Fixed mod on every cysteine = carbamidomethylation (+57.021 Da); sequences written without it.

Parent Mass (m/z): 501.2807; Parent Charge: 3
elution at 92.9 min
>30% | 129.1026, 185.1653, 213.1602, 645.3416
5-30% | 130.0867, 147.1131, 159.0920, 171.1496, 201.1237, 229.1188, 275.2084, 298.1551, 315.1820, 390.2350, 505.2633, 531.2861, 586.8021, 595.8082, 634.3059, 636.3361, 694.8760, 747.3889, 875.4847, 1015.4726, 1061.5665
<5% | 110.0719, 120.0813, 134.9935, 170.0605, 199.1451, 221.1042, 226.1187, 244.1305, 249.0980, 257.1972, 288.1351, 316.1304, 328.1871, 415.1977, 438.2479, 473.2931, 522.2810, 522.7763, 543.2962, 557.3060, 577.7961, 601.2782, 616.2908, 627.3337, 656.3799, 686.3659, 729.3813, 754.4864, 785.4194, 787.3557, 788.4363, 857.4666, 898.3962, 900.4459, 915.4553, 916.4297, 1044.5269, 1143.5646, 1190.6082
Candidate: LVVEWKLEDDKK [almost certain, 99%]
Intensity explained: 86%
Species: Mus musculus
Observed mass: 1500.820 Da
Marked peaks: 147.1131 y1 | 275.2084 y2 | 390.2350 y3 | 505.2633 y4 | 634.3059 y5 | 747.3889 y6 | 875.4847 y7 | 438.2479 y7(2+) | 1061.5665 y8 | 531.2861 y8(2+) | 1190.6082 y9 | 595.8082 y9(2+) | 645.3416 y10(2+) | 694.8760 y11(2+) | 213.1602 b2 | 129.1026 y1-H2O | 130.0867 y1-NH3 | 257.1972 y2-H2O | 244.1305 y4-H2O(2+) | 616.2908 y5-H2O | 729.3813 y6-H2O | 857.4666 y7-H2O | 522.2810 y8-H2O(2+) | 522.7763 y8-NH3(2+) | 586.8021 y9-H2O(2+) | 636.3361 y10-H2O(2+) | 686.3659 y11-NH3(2+) | 185.1653 a2 | 171.1496 VV-CO internal | 199.1451 VV internal | 201.1237 VE-CO internal | 229.1188 VE internal | 288.1351 EW-CO internal | 315.1820 WK internal | 316.1304 EW internal | 328.1871 VVE internal | 415.1977 VEW internal | 543.2962 VEWK internal | 557.3060 EWKL internal | 159.0920 Imm-W

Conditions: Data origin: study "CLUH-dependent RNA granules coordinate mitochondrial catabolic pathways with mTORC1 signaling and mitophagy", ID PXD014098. The material is from Mus musculus. The study asks how the mRNA-binding protein CLUH organises mitochondrial metabolism in liver cells in response to nutrients. Label-free proteomics compared primary hepatocytes from liver-specific Cluh knockout mice and wild-type littermates, under basal glucose-rich medium and after 2 h of HBSS starvation. Recorded for this sample: material: primary hepatocytes; genotype: liver-specific Cluh knockout. The protease here was trypsin. Instrument: Q Exactive; fragmentation: HCD.